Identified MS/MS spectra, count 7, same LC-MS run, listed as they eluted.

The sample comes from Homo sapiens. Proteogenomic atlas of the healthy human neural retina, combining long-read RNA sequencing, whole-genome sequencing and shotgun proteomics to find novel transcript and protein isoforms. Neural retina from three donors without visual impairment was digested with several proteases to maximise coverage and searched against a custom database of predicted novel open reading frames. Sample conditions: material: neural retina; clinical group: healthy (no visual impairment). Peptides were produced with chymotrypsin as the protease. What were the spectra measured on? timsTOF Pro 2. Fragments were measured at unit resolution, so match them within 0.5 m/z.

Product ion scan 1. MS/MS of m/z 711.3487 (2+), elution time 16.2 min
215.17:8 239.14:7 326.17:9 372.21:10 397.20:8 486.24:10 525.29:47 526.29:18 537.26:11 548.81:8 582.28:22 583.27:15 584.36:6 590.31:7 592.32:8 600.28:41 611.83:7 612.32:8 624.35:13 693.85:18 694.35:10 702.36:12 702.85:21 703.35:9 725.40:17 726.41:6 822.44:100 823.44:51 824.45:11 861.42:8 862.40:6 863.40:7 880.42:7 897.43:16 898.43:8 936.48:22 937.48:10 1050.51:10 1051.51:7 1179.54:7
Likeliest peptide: EIENNPTVKASGY [secure]
Observed mass: 1420.683 Da
Peak annotations: y8 822.44 | y8 13C 823.44 | y5 525.29 | b5 600.28 | b5-H2O 582.28 | y9 936.48 | y5 13C 526.29 | y7 725.40 | b8 897.43 | y6 624.35 | prec-H2O^2+ 702.36 | b4 486.24 | y10 1050.51 | b3 372.21 | y9 13C 937.48 | y3 326.17 | b10^2+ 548.81 | y4 397.20 | b8 13C 898.43 | a2 215.17 | b11^2+ 592.32 | y11^2+ 590.31 | y10 13C 1051.51 | y2 239.14 | b8-NH3 880.42 | y11 1179.54 | y7 13C 726.41

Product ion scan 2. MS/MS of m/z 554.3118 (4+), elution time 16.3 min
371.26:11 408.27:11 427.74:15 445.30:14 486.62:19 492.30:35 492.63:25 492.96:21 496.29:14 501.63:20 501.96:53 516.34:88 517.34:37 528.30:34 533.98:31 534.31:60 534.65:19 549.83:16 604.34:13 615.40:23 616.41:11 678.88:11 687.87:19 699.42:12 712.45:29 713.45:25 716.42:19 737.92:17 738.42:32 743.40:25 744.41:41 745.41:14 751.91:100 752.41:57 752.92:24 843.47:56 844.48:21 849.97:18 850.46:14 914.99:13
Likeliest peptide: KEKIEAEKGRDAFPVAGQKL [probable]
Observed mass: 2213.218 Da
Peak annotations: b13^2+ 751.91 | y5 516.34 | b14^3+ 534.31 | b13^3+ 501.96 | y5 13C 517.34 | y7 712.45 | y6 615.40 | prec-H2O^4+ 549.83 | y4 445.30 | y17^2+ 914.99 | b6 699.42 | y6 13C 616.41 | y3-NH3 371.26

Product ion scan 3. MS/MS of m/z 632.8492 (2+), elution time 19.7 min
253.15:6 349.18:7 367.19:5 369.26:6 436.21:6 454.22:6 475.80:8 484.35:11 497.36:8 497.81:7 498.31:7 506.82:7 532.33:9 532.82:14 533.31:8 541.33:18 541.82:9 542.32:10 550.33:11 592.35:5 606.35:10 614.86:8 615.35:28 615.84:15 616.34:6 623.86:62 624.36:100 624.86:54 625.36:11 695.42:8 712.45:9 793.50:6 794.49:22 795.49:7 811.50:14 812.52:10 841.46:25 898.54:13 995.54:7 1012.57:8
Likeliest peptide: QKKVLDVSNSF [secure]
Observed mass: 1263.684 Da
Peak annotations: prec-H2O^2+ 623.86 | b7-NH3 794.49 | b7 811.50 | b8 898.54 | b4 484.35 | b10^2+ 550.33 | b6 712.45 | b6-NH3 695.42 | b9 1012.57 | b7-NH3 13C 795.49 | y3-H2O 349.18 | b9-NH3 995.54 | y2 253.15 | y4-H2O 436.21 | y4 454.22 | b7-H2O 793.50

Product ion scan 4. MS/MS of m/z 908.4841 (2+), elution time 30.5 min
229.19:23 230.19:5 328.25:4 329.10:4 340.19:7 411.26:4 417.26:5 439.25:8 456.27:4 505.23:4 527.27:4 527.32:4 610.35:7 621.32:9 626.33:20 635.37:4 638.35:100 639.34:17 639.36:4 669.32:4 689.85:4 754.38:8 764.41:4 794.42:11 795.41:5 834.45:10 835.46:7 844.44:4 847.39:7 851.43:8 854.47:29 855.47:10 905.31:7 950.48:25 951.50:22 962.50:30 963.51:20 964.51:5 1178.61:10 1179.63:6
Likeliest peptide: AQPNQVPVQPEATQVPL [probable]
Observed mass: 1814.954 Da
Peak annotations: b6 638.35 | b9 962.50 | y8 854.47 | y2 229.19 | b9 13C 963.51 | b6 13C 639.34 | y11 1178.61 | y8 13C 855.47 | b8 834.45 | b6-NH3 621.32 | y4-NH3 439.25 | y11 13C 1179.63 | y4 456.27 | y3 328.25 | b4 411.26

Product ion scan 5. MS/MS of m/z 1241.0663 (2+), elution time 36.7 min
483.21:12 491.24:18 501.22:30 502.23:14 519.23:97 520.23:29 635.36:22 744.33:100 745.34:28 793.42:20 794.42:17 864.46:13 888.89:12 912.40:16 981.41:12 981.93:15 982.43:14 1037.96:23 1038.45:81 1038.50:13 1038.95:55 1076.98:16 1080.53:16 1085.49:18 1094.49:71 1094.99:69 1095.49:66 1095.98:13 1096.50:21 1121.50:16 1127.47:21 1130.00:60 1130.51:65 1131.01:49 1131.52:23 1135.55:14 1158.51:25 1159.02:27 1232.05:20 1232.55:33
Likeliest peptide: GSSASEPQPASQAASSSSASADLLAGF [probable]
Observed mass: 2480.118 Da
Peak annotations: b8 744.33 | b6 519.23 | y11 1038.45 | prec-H2O^2+ 1232.55 | b6-H2O 501.22 | b8 13C 745.34 | y6 635.36 | b12 1127.47 | y8 793.42 | a6 491.24 | b10 912.40 | b11-NH3 982.43 | y9 864.46 | b11-H2O 981.41

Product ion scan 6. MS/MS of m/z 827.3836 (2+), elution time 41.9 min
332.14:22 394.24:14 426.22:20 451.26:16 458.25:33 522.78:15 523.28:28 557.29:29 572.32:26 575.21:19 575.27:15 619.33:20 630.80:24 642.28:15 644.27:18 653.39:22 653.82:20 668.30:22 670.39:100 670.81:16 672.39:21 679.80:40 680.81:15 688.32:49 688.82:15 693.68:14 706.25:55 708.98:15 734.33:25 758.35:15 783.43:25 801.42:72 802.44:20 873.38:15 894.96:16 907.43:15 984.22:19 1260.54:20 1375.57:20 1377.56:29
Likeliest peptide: IIGADTVMNESEDLF [probable]
Observed mass: 1652.753 Da
Peak annotations: b7 670.39 | b8 801.42 | y4 523.28 | b8-H2O 783.43 | b12 1260.54 | b13 1375.57 | b8 13C 802.44 | y3 394.24

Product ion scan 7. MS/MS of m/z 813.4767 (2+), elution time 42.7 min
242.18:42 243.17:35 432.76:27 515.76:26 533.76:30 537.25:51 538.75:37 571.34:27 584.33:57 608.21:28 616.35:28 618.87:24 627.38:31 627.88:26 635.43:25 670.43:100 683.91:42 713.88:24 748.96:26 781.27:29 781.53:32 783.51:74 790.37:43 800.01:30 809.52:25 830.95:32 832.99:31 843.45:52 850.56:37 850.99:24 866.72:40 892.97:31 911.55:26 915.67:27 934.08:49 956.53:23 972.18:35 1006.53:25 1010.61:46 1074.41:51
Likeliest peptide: SLLDKIIGAVDQIQL [secure]
Observed mass: 1624.939 Da
Peak annotations: b6 670.43 | b7 783.51 | y8 843.45 | b10 1010.61 | y2-H2O 242.18 | b13^2+ 683.91 | b12^2+ 627.38 | y5 616.35 | b9 911.55 | y9 956.53